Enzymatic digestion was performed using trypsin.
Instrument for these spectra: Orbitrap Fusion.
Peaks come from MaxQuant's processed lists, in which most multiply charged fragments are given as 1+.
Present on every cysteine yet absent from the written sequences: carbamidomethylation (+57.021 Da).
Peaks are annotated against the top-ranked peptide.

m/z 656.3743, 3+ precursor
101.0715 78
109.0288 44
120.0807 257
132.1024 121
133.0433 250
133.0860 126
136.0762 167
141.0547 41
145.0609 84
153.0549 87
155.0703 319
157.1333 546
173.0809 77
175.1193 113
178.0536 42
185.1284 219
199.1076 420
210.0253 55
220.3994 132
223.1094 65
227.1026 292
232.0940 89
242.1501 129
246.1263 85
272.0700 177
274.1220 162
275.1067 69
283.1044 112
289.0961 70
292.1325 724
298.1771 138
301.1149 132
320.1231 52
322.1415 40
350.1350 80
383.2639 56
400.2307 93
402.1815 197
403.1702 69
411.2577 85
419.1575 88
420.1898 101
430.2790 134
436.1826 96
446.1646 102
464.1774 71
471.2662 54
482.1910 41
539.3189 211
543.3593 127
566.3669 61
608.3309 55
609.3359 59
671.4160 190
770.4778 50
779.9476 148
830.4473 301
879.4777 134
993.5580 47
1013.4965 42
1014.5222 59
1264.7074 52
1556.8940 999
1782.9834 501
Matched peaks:
101.0715,imm. Q
120.0807,imm. F
157.1333,a2
175.1193,y1
185.1284,b2
430.2790,y4
543.3593,y5
671.4160,y6
770.4778,y7
1556.8940,y14
1782.9834,y16
Assignment: ALPEPDRTGLFVQLAALR
Chance of being right: 0.90
PTMs: none | Chemical formula: C89H147N25O25 | Calculated monoisotopic mass: 1966.1000 Da | Explained intensity: 33% | Precursor neutral mass: 1966.101 Da